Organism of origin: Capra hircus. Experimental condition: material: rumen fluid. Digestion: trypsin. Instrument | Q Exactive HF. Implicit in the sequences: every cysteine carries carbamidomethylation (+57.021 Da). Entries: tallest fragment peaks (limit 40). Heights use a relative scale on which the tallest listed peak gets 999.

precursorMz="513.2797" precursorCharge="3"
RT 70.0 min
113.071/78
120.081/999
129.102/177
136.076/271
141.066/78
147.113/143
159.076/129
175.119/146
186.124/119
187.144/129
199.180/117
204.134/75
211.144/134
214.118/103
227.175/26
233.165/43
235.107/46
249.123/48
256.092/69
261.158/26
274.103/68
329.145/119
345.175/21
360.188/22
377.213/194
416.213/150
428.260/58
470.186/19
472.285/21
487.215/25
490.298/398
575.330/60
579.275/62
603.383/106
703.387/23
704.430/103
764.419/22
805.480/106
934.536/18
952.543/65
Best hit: GTDVNVFTTILTTR
ID confidence: 0.99
Mods: none | Elemental formula: C67H112N18O23 | Precursor error: +1.6 ppm | Bonds covered: 10 of 13 | Neutral mass: 1536.817 Da | Residues the ladder does not order: G1-T2, V4-N5
Fragment annotation:
120.08 → immonium F
141.07 → b2-H2O
159.08 → b2
175.12 → y1
186.12 → int. VN-CO
199.18 → int. IL-CO
214.12 → int. VN
227.18 → int. IL
249.12 → int. FT
256.09 → b3-H2O
274.10 → b3
329.15 → int. DVN
360.19 → y3-NH3
377.21 → y3
470.19 → b5-NH3
472.29 → y4-H2O
487.22 → b5
490.30 → y4
603.38 → y5
704.43 → y6
805.48 → y7
934.54 → y8-H2O
952.54 → y8